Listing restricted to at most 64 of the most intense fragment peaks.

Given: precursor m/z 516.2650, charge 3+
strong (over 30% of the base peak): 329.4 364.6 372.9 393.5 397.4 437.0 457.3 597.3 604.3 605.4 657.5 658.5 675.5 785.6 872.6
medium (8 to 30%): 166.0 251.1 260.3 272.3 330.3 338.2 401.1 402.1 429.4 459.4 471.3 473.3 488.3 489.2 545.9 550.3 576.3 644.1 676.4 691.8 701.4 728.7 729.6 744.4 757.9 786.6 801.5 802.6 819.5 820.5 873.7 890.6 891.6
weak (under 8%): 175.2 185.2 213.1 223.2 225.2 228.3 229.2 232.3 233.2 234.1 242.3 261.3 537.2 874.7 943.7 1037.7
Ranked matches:
1) MTAPAWSGSGLKGQR (confident)
Intensity explained: 6%
Backbone bonds with an ion: 3 of 14
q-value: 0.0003
Source protein: Isoform 3 of LIM and calponin homology domains-containing protein 1 (LIMCH1, Q9UPQ0-3)
Residues: 630-644
Measured neutral mass: 1545.773 Da
Explained peaks:
- y1, 175.2
- b2, 233.2
- b7-H2O 2+ or y7-H2O 2+, 364.6
- y4-NH3, 471.3
- y4, 488.3

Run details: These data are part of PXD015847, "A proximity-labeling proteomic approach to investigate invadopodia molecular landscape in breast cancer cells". Taxonomy: Homo sapiens. BioID proximity biotinylation was used to map the in-cell neighbours of the invadopodia protein Tks5 in MDA-MB-231 breast cancer cells seeded on gelatin. Biotinylated proteins captured from cells expressing full-length Tks5-BirA*, PX-domain-deleted Tks5-BirA* (short form, not localized to invadopodia) or BirA* alone were compared by label-free quantification, with biological duplicates each injected three times. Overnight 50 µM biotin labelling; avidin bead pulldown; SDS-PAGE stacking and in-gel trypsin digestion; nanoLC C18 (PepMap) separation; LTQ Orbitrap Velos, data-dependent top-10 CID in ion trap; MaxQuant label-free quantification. The sample: strain: MDA-MB-231; material: cells; extract: avidin pulldown of biotinylated proteins. Enzyme: trypsin. Note that the instrument was LTQ Orbitrap Velos. Expect fragment mass errors of up to 0.5 m/z.